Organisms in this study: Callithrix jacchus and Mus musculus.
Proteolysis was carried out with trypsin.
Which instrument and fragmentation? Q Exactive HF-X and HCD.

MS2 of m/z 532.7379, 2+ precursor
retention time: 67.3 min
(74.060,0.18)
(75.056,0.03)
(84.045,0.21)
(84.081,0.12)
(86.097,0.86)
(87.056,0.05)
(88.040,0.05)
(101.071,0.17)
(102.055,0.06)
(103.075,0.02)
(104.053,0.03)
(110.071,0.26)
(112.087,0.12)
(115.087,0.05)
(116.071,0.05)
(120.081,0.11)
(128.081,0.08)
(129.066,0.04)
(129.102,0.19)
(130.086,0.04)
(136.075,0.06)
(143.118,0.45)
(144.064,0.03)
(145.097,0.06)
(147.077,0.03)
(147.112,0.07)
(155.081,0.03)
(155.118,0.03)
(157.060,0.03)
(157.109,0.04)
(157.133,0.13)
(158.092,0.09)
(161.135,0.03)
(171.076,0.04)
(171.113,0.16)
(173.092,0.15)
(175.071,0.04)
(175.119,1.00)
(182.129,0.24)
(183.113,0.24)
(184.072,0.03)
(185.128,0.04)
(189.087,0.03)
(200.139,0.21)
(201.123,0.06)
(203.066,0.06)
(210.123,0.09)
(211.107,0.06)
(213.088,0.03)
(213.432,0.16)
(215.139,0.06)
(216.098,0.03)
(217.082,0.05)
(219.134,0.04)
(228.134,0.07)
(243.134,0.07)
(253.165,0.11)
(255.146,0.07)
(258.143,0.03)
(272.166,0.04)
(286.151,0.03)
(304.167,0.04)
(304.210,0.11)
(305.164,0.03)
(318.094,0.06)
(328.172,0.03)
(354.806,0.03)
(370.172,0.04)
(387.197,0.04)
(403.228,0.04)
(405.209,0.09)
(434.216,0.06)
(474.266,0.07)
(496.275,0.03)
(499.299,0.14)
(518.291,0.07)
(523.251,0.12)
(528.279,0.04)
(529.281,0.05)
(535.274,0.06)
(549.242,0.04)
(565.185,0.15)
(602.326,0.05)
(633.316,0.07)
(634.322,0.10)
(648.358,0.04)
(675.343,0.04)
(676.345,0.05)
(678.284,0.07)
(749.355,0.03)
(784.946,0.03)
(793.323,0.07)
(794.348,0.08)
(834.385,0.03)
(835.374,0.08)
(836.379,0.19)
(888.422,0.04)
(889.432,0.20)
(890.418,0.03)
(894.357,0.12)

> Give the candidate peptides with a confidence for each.
GITDEDMQR - 99%

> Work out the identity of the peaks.
175.119 = y1, 434.216 = y3, 549.242 = y4, 678.284 = y5, 894.357 = y7, 171.113 = b2, 157.109 = y1-H2O, 158.092 = y1-NH3, 286.151 = y2-NH3, 143.118 = a2, 74.060 = imm(T), 84.045 = imm(E-H2O), 86.097 = imm(L/I), 88.040 = imm(D), 101.071 = imm(Q), 102.055 = imm(E), 104.053 = imm(M), 112.087 = imm(R-NH3)

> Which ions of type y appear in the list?
y1, y3, y4, y5 and y7.